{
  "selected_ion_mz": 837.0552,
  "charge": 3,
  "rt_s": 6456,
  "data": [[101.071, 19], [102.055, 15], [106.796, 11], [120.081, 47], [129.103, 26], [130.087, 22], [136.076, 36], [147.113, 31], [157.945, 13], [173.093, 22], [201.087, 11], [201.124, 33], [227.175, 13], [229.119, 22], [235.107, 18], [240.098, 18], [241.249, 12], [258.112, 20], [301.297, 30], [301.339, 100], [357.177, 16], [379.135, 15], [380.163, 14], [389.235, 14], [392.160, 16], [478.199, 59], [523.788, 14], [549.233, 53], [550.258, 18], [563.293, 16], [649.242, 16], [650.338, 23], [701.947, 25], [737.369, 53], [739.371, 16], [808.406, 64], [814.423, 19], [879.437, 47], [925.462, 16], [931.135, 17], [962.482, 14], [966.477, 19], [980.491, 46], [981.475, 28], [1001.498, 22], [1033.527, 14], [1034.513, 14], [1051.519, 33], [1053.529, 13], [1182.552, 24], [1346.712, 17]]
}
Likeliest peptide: LCYVALDFEQEM[Oxidation]ATAASSSSLEK
Assignment confidence: near certain, 99%
Error: +1.5 ppm
Share of listed intensity explained: 50%
Cleavages seen: 11 of 22
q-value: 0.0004
Neutral mass: 2508.144 Da
Order not fixed by the main ion series: L1-Y3, V4-F8, E9-Q10, E11-M12, L21-E22
What each peak is: 808.406 (y8), 737.369 (y7), 879.437 (y9), 120.081 (immonium F), 980.491 (y10), 136.076 (immonium Y), 1051.519 (y11), 201.124 (int(SL)), 147.113 (y1), 129.103 (y1-H2O), 1182.552 (b10), 650.338 (y6), 229.119 (int(LD)), 130.087 (y1-NH3), 173.093 (int(AT)), 101.071 (immonium Q), 925.462 (b8), 102.055 (immonium E), 1034.513 (y11-NH3), 389.235 (y3), 380.163 (b3), 962.482 (y10-H2O), 1033.527 (y11-H2O)

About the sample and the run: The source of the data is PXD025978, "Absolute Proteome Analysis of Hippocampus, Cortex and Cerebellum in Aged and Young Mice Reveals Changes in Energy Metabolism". The sample was sourced from Mus musculus. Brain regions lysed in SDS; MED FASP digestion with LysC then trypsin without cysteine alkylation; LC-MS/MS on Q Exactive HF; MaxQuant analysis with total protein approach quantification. Conditions of this sample: strain: C57BL/10J; extract: SDS lysate, MED FASP LysC and trypsin digest. Proteins were proteolysed with trypsin. Tandem mass spectra were obtained on Q Exactive HF by means of HCD fragmentation.